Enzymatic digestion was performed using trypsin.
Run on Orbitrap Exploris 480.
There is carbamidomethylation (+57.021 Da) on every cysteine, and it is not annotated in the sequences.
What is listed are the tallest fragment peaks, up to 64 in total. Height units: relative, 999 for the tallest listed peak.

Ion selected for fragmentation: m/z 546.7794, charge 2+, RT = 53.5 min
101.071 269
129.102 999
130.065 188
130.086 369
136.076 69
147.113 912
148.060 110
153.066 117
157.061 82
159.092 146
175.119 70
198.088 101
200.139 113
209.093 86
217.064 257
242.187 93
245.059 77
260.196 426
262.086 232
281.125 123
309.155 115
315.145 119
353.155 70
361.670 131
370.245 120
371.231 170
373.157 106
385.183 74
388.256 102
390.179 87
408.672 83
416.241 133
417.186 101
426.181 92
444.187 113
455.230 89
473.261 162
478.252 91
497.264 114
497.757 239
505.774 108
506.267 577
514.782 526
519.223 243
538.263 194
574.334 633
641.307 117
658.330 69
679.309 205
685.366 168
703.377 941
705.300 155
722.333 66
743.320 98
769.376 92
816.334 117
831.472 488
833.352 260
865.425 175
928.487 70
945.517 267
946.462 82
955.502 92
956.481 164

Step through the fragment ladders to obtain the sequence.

The neutral mass calculated from the precursor m/z 546.7794 and charge 2+ is 1091.544 Da.

The y ions, taken from the C-terminus, build up from water plus a proton (19.018):
y1 147.113: +128.095 = K
y2 260.196: +113.083 = L/I
y3 388.256: +128.060 = Q
y4 574.334: +186.078 = W
y5 703.377: +129.043 = E
y6 831.472: +128.095 = K
y7 945.517: +114.045 = N
MH+ exceeds the last y ion by 147.03, corresponding to M(+15.99)

b ladder from the N-terminus, baseline proton = 1.007:
b2 262.086: +261.079 = a gap, perhaps C(+57.02) + T, or M(+15.99) + N
b3 390.179: +128.093 = K
b4 519.223: +129.044 = E
b5 705.300: +186.077 = W
b6 833.352: +128.052 = Q
Between the last b ion and the whole peptide (MH+ - H2O): 241.19 = a gap, perhaps K + L/I

Match = M(+15.99)NKEWQLK, mass (calc.) = 1091.543 Da. The masses do not tell L from I, so that choice is not read from the ladders.

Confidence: high
Explained peaks: 129.102 [y1-H2O+], 703.377 [y5+], 147.113 [y1+], 574.334 [y4+], 514.782 [precursor-CH4SO++], 831.472 [y6+], 260.196 [y2+], 130.086 [y1-NH3+], 101.071 [imm(Q)], 945.517 [y7+], 833.352 [b6+], 519.223 [b4+], 262.086 [b2+], 538.263 [precursor-NH3++], 371.231 [y3-NH3+], 685.366 [y5-H2O+], 473.261 [y7++], 705.300 [b5+], 159.092 [imm(W)], 416.241 [y6++], 370.245 [y3-H2O+], 315.145 [int(WQ)], 816.334 [b6-NH3+], 641.307 [b5-CH4SO+], 444.187 [int(EWQ)], 373.157 [b3-NH3+], 388.256 [y3+], 198.088 [b2-CH4SO+], 417.186 [b6++], 242.187 [y2-H2O+], 426.181 [int(EWQ-H2O)], 390.179 [b3+], 408.672 [b6-NH3++], 245.059 [b2-NH3+], 353.155 [b5++], 928.487 [y7-NH3+]